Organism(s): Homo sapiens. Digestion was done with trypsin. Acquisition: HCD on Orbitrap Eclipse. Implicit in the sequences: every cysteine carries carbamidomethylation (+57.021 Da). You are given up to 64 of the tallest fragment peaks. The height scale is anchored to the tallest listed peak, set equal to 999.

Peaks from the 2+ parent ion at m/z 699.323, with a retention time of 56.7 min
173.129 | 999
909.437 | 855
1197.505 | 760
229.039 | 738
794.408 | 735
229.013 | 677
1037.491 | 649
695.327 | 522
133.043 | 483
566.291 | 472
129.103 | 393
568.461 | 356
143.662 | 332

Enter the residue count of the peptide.
Residues: 11.

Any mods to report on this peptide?
None.

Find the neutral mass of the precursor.
From (m/z − 1.00728) × 2 we get 1396.631 Da.

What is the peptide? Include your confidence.
1. SLCQDVEYEVR (0.99)

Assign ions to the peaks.
133.04 → immonium C(cam)
173.13 → a2
566.29 → y4
695.33 → y5
794.41 → y6
909.44 → y7
1037.49 → y8
1197.51 → y9

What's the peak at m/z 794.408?
Peak m/z 794.408 -> y6: the last 6 residues (VEYEVR), charge 1+.

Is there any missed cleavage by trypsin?
No missed cleavages.

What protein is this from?
Serine/threonine-protein phosphatase 4 regulatory subunit 4 (PPP4R4, Q6NUP7), residues 219 to 229.